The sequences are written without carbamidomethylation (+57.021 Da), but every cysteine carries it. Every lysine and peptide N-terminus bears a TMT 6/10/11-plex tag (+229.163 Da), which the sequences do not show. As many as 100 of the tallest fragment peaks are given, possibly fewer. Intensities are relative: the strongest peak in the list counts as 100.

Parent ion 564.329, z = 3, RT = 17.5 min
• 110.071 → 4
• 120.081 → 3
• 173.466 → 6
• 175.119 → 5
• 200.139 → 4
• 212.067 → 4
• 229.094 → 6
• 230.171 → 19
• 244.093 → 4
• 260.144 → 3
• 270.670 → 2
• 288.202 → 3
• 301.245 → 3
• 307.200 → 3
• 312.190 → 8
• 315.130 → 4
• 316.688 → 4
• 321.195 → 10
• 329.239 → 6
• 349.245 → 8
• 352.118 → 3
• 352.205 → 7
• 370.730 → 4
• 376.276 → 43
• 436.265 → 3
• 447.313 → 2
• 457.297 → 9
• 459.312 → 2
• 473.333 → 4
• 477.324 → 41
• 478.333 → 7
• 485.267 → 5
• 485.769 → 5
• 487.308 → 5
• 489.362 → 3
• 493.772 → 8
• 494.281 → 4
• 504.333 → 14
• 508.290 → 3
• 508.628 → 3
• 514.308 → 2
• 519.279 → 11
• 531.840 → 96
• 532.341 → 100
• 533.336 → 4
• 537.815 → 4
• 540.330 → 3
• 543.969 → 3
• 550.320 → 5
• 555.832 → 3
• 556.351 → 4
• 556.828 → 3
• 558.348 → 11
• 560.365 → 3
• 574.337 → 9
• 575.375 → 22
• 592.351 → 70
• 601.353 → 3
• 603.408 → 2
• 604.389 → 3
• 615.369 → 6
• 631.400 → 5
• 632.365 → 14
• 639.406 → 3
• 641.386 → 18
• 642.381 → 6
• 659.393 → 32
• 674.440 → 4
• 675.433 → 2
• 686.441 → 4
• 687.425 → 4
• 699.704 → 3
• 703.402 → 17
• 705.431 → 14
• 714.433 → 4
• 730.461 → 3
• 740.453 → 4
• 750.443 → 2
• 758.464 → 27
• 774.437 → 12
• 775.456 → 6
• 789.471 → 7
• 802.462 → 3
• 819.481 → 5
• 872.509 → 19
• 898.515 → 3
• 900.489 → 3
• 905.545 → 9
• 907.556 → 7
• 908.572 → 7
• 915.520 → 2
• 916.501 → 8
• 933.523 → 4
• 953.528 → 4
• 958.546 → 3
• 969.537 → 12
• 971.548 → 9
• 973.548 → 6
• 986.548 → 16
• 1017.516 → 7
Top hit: VQTTVNNLDTK (almost certain)
Modified residues: only the fixed ones
Molecular formula: C67[13C]8H129N17[15N]2O24
Bond coverage: 10 of 10
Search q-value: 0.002
Protein: T-complex protein 1 subunit eta (CHLRE_01g026550v5, A0A2K3E6E9)
Taxon: Chlamydomonas reinhardtii
Order taken from the database: none
Explained peaks: y1+ at 376.276 | y2+ at 477.324 | y3+ at 592.351 | y4+ at 705.431 | y5+ at 819.481 | y6+ at 933.523 | b1+ at 329.239 | b2+ at 457.297 | b3+ at 558.348 | b4+ at 659.393 | b5+ at 758.464 | b6+ at 872.509 | b7+ at 986.548 | y2-H2O+ at 459.312 | y3-H2O+ at 574.337 | y4-H2O+ at 687.425 | y6-H2O+ at 915.520 | y6-NH3+ at 916.501 | y7-NH3++ at 508.290 | b3-H2O+ at 540.330 | b4-H2O+ at 641.386 | b5-H2O+ at 740.453 | a1+ at 301.245 | a4+ at 631.400 | cleaved tag at 230.171

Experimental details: Organism: Chlamydomonas reinhardtii. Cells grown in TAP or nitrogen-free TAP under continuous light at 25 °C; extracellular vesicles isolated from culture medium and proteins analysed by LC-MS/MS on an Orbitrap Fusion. The sample: material: extracellular vesicles from culture medium. Digested with trypsin. Instrument and fragmentation method: Orbitrap Fusion, HCD.